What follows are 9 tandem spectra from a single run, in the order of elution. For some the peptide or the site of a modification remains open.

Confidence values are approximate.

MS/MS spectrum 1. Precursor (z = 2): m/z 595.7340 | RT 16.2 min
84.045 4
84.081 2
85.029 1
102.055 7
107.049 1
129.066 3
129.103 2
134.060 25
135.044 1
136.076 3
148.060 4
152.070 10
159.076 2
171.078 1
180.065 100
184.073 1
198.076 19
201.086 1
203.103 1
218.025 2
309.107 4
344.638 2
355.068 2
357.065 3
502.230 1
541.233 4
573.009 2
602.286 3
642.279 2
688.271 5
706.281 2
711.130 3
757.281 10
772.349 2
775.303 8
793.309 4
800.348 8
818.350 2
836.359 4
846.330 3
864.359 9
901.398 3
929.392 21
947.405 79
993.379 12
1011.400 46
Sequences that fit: no confident match
Precursor neutral mass: 1189.453 Da

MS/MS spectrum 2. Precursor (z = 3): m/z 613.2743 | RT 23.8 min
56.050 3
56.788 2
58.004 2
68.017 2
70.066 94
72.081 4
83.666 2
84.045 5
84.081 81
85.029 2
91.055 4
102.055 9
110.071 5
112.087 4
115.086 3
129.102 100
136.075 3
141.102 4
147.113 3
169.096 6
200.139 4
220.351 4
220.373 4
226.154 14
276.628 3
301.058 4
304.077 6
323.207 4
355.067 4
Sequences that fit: unknown
Precursor neutral mass: 1836.801 Da

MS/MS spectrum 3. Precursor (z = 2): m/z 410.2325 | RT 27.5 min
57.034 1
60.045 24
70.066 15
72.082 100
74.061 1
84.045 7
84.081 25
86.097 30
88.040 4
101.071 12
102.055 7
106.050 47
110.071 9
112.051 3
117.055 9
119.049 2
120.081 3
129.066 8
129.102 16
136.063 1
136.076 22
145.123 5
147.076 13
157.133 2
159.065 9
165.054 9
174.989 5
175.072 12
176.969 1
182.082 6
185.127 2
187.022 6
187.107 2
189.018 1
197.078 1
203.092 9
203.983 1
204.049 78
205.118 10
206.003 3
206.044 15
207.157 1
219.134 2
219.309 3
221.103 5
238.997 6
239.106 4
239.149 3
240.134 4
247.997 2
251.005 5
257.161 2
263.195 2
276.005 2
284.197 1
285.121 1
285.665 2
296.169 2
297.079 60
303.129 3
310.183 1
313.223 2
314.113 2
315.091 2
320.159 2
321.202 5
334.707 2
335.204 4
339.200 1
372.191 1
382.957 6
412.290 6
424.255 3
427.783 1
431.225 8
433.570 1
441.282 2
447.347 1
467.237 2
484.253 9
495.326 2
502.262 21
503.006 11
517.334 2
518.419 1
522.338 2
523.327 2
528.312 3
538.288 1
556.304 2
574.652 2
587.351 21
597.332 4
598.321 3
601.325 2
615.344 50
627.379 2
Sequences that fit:
1) SSQKALVS: 90%
Elemental formula: C34H62N10O13
Share of listed intensity explained: 51%
Source protein: NADH dehydrogenase [ubiquinone] 1 alpha subcomplex subunit 7 (NDUFA7, O95182)
Protein positions: 71-78
Precursor neutral mass: 818.450 Da
Order taken from the database: none
Peaks accounted for: immonium V = 72.08, b6 = 615.34, y1 = 106.05, immonium L/I = 86.10, immonium K-NH3 = 84.08, a1 = 60.05, b5 = 502.26, a6 = 587.35, a2 = 147.08, immonium Q = 101.07, b2 = 175.07, y2 = 205.12, b5-H2O = 484.25, b4 = 431.23, immonium Q-NH3 = 84.05, int(KALV) = 412.29, b6-H2O = 597.33, y1-H2O = 88.04, b6-NH3 = 598.32, b3 = 303.13, y6-H2O = 627.38, int(QKAL) = 441.28, y2-H2O = 187.11, y5 = 517.33, int(AL) = 185.13, int(AL-CO) = 157.13, int(KAL) = 313.22, int(QK) = 257.16, b3-H2O = 285.12, int(ALV) = 284.20

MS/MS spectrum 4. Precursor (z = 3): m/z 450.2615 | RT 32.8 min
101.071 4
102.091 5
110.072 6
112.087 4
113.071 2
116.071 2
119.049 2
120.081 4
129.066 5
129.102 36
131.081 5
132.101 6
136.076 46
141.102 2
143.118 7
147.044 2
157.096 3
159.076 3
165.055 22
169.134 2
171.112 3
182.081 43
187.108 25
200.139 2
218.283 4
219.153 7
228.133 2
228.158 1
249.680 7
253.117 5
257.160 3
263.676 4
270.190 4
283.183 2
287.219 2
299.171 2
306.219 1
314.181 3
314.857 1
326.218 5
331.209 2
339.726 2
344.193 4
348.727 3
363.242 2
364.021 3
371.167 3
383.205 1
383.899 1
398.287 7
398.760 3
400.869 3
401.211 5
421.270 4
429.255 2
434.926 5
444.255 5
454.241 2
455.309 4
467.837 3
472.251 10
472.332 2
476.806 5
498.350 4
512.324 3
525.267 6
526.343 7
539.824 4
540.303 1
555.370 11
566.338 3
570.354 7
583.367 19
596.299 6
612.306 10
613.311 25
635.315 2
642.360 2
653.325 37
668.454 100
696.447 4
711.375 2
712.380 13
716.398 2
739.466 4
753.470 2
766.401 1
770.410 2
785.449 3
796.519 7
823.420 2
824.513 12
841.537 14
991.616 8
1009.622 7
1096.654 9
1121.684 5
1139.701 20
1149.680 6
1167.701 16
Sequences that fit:
1) RLKGAGLGAKGSAY: 99%
Elemental formula: C59H101N19O17
Share of listed intensity explained: 58%
Source protein: RNA-binding protein 5 (RBM5, P52756)
Protein positions: 778-791
Precursor neutral mass: 1347.763 Da
Order taken from the database: R1-L2
Peaks accounted for: a7 = 668.45, immonium Y = 136.08, y1 = 182.08, y7 = 653.33, a13 = 1139.70, b6 = 583.37, b13 = 1167.70, b9 = 824.51, a6 = 555.37, b12 = 1096.65, b11-H2O = 991.62, b4-H2O 2+ = 219.15, b3 = 398.29, b5 = 526.34, b11 = 1009.62, y5 = 525.27, y6 = 596.30, b13-H2O = 1149.68, b10 2+ = 476.81, prec-H2O 3+ = 444.26, y2 = 253.12, int(AKGS) = 344.19, b12-H2O 2+ = 539.82, b7 = 696.45, immonium R-NH3 = 112.09, b4 = 455.31, a5 = 498.35, b2 = 270.19, b5 2+ = 263.68, b7 2+ = 348.73, int(KGA) = 257.16, int(KGAG) = 314.18, b6-NH3 = 566.34, b6-H2O 2+ = 283.18, y9 = 823.42, y7-H2O = 635.32, b7-H2O 2+ = 339.73, b8 = 753.47, int(GLG) = 228.13, int(GAGL) = 299.17, y12 2+ = 540.30, b4 2+ = 228.16, y8 = 766.40

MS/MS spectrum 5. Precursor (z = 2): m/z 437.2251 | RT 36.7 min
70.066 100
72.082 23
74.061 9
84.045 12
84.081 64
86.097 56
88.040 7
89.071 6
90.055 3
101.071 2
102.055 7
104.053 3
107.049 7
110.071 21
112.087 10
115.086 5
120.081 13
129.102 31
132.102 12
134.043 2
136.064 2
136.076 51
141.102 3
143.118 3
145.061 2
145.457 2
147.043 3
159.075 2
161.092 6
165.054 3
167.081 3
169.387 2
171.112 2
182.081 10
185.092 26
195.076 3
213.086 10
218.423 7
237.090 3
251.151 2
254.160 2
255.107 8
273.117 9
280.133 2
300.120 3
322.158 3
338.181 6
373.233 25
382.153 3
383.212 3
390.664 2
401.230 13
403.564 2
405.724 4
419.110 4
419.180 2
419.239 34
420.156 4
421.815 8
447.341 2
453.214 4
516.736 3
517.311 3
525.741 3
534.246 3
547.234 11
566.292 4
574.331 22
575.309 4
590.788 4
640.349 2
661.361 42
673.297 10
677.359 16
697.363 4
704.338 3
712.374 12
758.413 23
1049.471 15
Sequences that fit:
1) DPSGGRATL: 80%
Precursor neutral mass: 872.436 Da
Peaks accounted for: immonium P = 70.07, immonium L/I = 86.10, y7 = 661.36, a2 = 185.09, y8 = 758.41, y6 = 574.33, y1 = 132.10, b2 = 213.09, immonium R-NH3 = 112.09, immonium T = 74.06, a1 = 88.04, b2-H2O = 195.08, y5 = 517.31, b3 = 300.12

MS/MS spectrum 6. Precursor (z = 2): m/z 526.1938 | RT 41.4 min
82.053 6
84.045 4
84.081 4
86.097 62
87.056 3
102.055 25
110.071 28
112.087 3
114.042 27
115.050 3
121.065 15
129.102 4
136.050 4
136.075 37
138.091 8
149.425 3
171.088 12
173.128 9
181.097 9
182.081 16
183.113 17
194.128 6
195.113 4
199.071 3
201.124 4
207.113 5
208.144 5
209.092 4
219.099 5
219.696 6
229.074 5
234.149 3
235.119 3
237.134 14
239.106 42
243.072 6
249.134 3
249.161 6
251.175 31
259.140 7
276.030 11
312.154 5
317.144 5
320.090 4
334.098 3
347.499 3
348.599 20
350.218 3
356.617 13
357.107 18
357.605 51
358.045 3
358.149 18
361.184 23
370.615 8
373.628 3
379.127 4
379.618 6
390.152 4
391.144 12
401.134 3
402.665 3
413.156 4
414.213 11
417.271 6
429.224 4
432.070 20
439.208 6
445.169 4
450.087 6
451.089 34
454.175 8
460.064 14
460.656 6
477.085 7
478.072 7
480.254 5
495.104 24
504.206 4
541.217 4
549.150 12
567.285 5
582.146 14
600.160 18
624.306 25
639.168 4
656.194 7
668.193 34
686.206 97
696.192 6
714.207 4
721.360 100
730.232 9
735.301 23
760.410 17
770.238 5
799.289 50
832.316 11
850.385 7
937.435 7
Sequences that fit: unknown
Precursor neutral mass: 1050.373 Da

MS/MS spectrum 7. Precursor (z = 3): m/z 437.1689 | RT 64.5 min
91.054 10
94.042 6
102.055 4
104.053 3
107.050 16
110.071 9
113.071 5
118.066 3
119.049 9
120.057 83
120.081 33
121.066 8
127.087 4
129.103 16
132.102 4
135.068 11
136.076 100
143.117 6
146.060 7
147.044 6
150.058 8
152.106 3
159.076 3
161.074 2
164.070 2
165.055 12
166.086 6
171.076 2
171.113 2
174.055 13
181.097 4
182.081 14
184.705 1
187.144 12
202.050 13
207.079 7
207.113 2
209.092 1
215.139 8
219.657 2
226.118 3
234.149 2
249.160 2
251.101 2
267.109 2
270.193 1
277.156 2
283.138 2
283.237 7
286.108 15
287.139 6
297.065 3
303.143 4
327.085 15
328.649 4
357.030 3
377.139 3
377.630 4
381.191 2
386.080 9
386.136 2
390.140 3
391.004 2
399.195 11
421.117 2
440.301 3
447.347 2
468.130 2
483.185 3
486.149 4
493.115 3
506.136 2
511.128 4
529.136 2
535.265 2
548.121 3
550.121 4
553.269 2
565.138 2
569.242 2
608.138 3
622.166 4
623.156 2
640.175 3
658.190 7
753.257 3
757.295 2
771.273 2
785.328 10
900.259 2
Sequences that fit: unassigned
Precursor neutral mass: 1308.485 Da

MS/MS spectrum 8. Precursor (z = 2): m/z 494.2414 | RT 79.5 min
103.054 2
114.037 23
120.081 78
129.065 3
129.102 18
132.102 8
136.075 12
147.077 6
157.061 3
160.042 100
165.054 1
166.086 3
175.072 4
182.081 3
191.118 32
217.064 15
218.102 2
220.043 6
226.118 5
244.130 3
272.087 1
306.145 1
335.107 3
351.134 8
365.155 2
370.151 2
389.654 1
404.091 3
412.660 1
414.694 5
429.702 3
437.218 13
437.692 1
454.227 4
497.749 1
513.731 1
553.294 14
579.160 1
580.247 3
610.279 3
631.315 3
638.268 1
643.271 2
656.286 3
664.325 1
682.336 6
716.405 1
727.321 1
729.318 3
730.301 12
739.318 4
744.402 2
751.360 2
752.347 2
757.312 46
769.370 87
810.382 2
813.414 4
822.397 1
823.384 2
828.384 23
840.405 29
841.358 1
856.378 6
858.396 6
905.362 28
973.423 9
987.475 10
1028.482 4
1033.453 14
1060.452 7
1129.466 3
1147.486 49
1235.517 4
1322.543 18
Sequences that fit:
1) AFSNSSYVL: 40%
Precursor neutral mass: 986.468 Da
Peaks accounted for: y7 = 769.37, immonium F = 120.08, b7 = 757.31, a2 = 191.12, a8 = 828.38, immonium Y = 136.08, prec = 987.48, y1 = 132.10, b8 = 856.38, y6 = 682.34, a7 = 729.32, y7-H2O = 751.36, y7-NH3 = 752.35, y6-H2O = 664.33, b3 = 306.15

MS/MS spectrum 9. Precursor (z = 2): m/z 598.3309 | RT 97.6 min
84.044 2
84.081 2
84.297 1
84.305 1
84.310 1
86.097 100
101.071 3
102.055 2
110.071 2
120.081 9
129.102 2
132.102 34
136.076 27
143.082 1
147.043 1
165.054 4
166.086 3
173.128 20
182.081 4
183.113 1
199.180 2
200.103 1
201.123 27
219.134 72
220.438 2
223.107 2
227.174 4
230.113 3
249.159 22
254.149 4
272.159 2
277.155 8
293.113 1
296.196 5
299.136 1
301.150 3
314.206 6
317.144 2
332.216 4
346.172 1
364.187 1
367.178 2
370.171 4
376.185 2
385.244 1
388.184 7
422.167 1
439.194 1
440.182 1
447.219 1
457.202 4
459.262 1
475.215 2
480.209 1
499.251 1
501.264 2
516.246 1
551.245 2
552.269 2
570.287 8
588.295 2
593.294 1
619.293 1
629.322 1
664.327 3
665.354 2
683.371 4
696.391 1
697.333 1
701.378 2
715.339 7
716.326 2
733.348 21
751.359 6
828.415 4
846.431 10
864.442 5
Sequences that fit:
1) IYSTQASILSL: 98%
Elemental formula: C54H90N12O18
Share of listed intensity explained: 75%
Source protein: Multiple PDZ domain protein (MPDZ, O75970)
Protein positions: 852-862
Precursor neutral mass: 1194.647 Da
Order taken from the database: I1-Y2, T4-Q5
Peaks accounted for: immonium L/I = 86.10, y2 = 219.13, y1 = 132.10, immonium Y = 136.08, y2-H2O = 201.12, a2 = 249.16, b7-H2O = 733.35, b8-H2O = 846.43, b2 = 277.16, int(STQA) = 388.18, y3-H2O = 314.21, b7 = 751.36, b8 = 864.44, int(ASI-H2O) = 254.15, int(IL) = 227.17, y3 = 332.22, int(TQA) = 301.15, b6 = 664.33, immonium Q = 101.07, int(TQ) = 230.11, immonium Q-NH3 = 84.04, int(ASI) = 272.16, int(IL-CO) = 199.18, int(STQ) = 317.14, b3 = 364.19, b3-H2O = 346.17, b4-H2O = 447.22, int(STQ-H2O) = 299.14, int(ASIL) = 385.24, b5 = 593.29, int(YSTQ) = 480.21, int(QA) = 200.10

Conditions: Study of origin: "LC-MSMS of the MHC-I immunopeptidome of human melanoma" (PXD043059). This sample is of Homo sapiens origin. Conditions of this sample: extract: MHC class I immunoprecipitated peptides. Digestion: none; peptides measured without protease treatment. These spectra were measured on orbitrap.